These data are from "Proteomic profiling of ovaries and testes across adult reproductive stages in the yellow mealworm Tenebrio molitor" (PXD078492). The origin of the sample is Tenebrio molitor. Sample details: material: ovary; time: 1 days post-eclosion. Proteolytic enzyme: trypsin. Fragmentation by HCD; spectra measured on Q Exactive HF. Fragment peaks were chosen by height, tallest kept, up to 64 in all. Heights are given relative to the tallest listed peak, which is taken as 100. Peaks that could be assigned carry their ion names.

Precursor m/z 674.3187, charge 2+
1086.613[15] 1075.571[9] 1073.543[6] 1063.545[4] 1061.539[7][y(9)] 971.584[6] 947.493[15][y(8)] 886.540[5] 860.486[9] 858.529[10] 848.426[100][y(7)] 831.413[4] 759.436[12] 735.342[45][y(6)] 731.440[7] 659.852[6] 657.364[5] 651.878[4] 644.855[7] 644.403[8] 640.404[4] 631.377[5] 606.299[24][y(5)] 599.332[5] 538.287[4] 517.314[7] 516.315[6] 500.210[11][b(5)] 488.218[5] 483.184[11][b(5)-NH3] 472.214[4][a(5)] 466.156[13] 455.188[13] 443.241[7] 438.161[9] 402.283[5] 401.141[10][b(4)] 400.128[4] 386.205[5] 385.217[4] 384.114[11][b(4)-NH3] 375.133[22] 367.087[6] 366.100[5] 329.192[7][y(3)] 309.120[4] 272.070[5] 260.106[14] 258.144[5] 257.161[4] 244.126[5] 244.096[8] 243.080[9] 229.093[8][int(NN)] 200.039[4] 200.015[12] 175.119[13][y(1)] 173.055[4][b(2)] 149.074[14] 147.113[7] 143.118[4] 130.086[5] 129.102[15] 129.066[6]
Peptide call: GDNNVIEYNGPR (0.99)
Elemental formula: C56H86N18O21 | Monoisotopic mass: 1346.6215 Da | Share of listed intensity explained: 42% | Bond coverage: 8 of 11 | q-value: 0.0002 | Species: Tenebrio molitor | Neutral mass: 1346.623 Da | Residues whose order the peaks leave open: G1-D2, Y8-N9, G10-P11
Looks chimeric with: MQDLVDKLQQK (2+, m/z 673.36): 147.11 = y(1), 260.11 = b(2), 375.13 = b(3), 488.22 = b(4), 516.32 = y(4), 759.44 = y(6), 971.58 = y(8), 1086.61 = y(9)